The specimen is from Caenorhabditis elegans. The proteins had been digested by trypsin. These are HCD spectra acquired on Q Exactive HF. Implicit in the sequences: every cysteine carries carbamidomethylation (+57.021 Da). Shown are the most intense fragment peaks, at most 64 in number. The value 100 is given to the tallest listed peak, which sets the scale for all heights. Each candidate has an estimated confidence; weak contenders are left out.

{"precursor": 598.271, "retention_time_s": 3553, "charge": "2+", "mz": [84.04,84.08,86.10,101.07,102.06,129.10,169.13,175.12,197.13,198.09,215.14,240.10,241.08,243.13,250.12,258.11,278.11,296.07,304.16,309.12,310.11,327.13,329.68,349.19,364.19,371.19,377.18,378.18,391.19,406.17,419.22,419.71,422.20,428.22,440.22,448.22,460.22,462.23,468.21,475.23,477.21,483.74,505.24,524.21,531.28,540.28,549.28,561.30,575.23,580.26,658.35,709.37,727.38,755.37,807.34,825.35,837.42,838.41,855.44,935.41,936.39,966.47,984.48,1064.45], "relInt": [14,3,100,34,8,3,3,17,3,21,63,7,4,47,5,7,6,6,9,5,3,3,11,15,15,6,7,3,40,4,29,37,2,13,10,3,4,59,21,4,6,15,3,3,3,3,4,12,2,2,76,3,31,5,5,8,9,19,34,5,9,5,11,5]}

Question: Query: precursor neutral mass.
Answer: A neutral mass of 1194.527 Da follows from (m/z − 1.00728) × 2.

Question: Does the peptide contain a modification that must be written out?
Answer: Yes. To be listed: phosphorylation on S4.

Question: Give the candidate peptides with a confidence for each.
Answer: IEQS[+79.9663]PVASER (99%)

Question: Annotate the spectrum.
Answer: 84.04 (immonium E-H2O); 86.10 (immonium L/I); 101.07 (immonium Q); 102.06 (immonium E); 169.13 (int(PV-CO)); 175.12 (y1); 197.13 (int(PV)); 215.14 (a2); 240.10 (int(EQ-H2O)); 243.13 (b2); 258.11 (int(EQ)); 296.07 (int(QS[+79.9663])); 304.16 (y2); 329.68 (y6^2); 364.19 (y7-H3PO4^2); 371.19 (b3); 391.19 (y3); 428.22 (y8-H3PO4^2); 440.22 (b4-H3PO4); 462.23 (y4); 468.21 (y8-H2O^2); 477.21 (y8^2); 549.28 (parent-H3PO4^2); 561.30 (y5); 658.35 (y6); 727.38 (y7-H3PO4); 807.34 (y7-H2O); 825.35 (y7); 855.44 (y8-H3PO4); 935.41 (y8-H2O); 936.39 (y8-NH3); 984.48 (y9-H3PO4); 1064.45 (y9-H2O)

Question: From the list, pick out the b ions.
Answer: b2 and b3.

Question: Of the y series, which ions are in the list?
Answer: y1, y2, y3, y4, y5, y6, y7 and y8.

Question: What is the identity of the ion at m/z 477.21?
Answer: The peak at m/z 477.21 is the ion y8^2, which here means the last 8 residues (QSPVASER), charge 2+.